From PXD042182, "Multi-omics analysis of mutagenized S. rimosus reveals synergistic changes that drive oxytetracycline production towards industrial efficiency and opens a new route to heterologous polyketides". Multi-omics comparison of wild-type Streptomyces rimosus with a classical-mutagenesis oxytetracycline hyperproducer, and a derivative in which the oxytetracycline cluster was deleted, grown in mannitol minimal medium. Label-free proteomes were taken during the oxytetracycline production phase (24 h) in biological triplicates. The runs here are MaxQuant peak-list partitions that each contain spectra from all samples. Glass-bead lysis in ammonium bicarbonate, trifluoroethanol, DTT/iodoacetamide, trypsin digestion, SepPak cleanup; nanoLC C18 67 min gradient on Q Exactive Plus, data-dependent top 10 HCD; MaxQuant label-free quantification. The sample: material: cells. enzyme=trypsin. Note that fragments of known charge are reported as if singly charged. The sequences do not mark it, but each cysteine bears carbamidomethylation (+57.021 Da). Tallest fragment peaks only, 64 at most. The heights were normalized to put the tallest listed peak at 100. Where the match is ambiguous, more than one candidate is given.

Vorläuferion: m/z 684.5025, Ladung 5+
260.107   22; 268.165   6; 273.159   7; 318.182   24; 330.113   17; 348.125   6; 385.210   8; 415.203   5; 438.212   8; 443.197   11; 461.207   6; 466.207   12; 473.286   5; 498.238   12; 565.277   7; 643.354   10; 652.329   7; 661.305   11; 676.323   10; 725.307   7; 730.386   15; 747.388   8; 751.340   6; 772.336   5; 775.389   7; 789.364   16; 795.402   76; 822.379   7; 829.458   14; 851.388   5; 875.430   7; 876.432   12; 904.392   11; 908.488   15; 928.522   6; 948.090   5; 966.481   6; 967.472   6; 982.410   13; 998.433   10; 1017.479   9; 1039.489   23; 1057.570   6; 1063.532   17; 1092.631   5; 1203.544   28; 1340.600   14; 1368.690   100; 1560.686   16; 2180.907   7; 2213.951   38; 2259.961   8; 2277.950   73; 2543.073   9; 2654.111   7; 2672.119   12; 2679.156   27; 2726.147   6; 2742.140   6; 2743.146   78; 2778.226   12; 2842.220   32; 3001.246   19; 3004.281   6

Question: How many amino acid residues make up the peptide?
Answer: Peptide length = 31 residues.

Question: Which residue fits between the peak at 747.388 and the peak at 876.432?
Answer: Spacing 129.044 -> glutamate (E), residue mass 129.043.

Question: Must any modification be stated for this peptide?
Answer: Yes, it bears oxidation on M17.

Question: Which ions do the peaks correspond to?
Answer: y4 = 498.238 | y5 +Y = 661.305 | y6 +Q = 789.364 | y7 +D = 904.392 | y8 +I = 1017.479 | y10 +GE = 1203.544 | y11 +H = 1340.600 | y13 +YG = 1560.686 | y19 = 2180.907 | y20 +P = 2277.950 | y23 +GAH = 2543.073 | y24 +E = 2672.119 | y25 +A = 2743.146 | y26 +V = 2842.220 | b3 +FAV = 318.182 | b7 = 747.388 | b8 +E = 876.432 | y6-NH3 = 772.336 | y17-NH3++ = 982.410 | y20-CH4SO = 2213.951 | y20-H2O = 2259.961 | y24-H2O = 2654.111 | y25-CH4SO = 2679.156 | y25-NH3 = 2726.147 | y26-CH4SO = 2778.226 | internal-VC = 260.107

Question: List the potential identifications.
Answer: FAVVCVAEGAHPAEGTM(+15.99)DYGHGEIDQYGHER
Probability correct: 99%
Runners-up: -

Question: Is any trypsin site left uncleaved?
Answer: No site was missed.

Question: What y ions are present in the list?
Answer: y4, y5, y6, y7, y8, y10, y11, y13, y19, y20, y23, y24, y25 and y26.

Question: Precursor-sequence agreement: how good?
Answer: From the calculated m/z, 684.5029, an error of -0.5 ppm follows.

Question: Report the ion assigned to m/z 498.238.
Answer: The signal at m/z 498.238 is annotated y4: the last 4 residues (GHER), charge 1+.